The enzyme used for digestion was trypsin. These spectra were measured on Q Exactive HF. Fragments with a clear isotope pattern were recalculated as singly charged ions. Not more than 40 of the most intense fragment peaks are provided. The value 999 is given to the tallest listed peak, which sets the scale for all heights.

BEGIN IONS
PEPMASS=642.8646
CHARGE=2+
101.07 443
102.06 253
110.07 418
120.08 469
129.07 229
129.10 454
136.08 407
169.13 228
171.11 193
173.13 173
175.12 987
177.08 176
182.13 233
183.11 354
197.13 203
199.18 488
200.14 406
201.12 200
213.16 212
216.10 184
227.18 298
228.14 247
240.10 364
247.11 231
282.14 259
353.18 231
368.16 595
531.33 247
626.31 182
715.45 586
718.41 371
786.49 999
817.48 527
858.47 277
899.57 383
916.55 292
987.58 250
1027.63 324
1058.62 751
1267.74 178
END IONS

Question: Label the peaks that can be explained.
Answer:
mz,ion
175.12,y1 +R
531.33,y5
715.45,y7 +AL
786.49,y8 +A
899.57,y9 +L
1027.63,y10 +Q
240.10,b2-H2O
368.16,b3-H2O
102.06,a1
101.07,immonium Q

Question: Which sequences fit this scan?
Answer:
1) EQQLAALSAVVR	99%

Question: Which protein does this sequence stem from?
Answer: Regulatory protein AfsR (afsR5, A0ABY3Z2D6), residues 334 to 345.

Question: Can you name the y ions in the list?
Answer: y1, y5, y7, y8, y9 and y10.

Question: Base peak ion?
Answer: The peak at m/z 786.49 is assigned to y8, which represents the last 8 residues (AALSAVVR), charge 1+.